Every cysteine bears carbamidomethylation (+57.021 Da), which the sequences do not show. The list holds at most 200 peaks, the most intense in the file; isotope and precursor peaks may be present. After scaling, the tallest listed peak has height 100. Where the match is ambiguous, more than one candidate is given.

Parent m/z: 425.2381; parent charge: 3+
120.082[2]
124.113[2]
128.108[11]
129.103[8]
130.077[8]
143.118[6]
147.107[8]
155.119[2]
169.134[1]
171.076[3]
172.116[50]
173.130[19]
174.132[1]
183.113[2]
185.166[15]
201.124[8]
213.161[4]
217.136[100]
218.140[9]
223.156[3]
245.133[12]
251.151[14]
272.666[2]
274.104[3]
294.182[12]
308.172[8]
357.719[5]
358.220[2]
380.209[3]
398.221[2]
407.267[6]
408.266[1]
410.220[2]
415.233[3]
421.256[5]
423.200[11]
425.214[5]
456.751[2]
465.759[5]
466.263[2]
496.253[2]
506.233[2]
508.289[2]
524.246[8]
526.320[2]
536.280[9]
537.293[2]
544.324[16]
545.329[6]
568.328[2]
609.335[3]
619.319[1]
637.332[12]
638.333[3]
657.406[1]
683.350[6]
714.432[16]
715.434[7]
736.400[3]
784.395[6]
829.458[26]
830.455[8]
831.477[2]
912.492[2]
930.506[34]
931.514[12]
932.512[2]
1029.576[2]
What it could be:
1) MIVTDGIHLFK, probability 99%
Intensity explained: 70% | Cleavages seen: 8 of 10 | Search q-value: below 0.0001 | From protein: ADP/GDP-polyphosphate phosphotransferase (BruAb1_0323, Q57F61) | Protein positions: 190-200 | Species: Brucella abortus
Fragment annotation: a2 at 217.136, y8 at 930.506, y7 at 829.458, int. VT-CO at 173.130, y6 at 714.432, y4 at 544.324, int. IV-CO at 185.166, int. IH at 251.151, y8 13C at 931.514, y2 at 294.182, b2 at 245.133, int. DGIH at 423.200, a2 13C at 218.140, y1-H2O at 129.103, y7 13C at 830.455, int. GIH at 308.172, int. VT at 201.124, y6 13C at 715.434, y4 13C at 545.329, y3 at 407.267, y6^2 at 357.719, int. GIHL at 421.256, y8^2 at 465.759, int. IV at 213.161, int. IH-CO at 223.156, int. TDG at 274.104, y7^2 at 415.233, int. VT-H2O at 183.113, y8^2 13C at 466.263, imm. F at 120.082, y9 at 1029.576, y4^2 at 272.666, y8-H2O at 912.492, y8-H2O^2 at 456.751, int. HLF at 398.221, y6^2 13C at 358.220, y8 13C2 at 932.512, y5 at 657.406, int. VT-CO 13C at 174.132

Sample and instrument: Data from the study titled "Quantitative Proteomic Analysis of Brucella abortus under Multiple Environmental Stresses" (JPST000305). Species: Brucella abortus. Enzyme used for proteolysis: trypsin. Instrument for these spectra: Q Exactive.